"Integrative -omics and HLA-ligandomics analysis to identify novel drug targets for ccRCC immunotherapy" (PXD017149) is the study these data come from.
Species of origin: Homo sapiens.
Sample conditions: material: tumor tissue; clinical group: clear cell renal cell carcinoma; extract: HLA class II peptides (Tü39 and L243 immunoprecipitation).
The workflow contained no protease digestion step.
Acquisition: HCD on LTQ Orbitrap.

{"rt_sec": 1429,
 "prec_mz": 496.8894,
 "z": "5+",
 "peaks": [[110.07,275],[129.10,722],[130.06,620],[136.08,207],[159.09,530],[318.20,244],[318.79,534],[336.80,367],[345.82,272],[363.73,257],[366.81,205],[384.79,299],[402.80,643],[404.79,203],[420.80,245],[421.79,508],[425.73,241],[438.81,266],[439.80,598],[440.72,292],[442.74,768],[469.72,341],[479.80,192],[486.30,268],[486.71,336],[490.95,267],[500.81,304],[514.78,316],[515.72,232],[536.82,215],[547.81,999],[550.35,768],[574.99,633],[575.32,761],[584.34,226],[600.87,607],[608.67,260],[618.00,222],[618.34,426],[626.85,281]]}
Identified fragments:
- y7++, 500.81
- y8++, 550.35
- y9++, 600.87
- b9++, 547.81
- y1-H2O+, 129.10
- b7-NH3++, 425.73
- imm H, 110.07
- imm Y, 136.08
- imm W, 159.09
Proposed peptides:
1) SKRNPRQINWTVLYRRKHK, 60%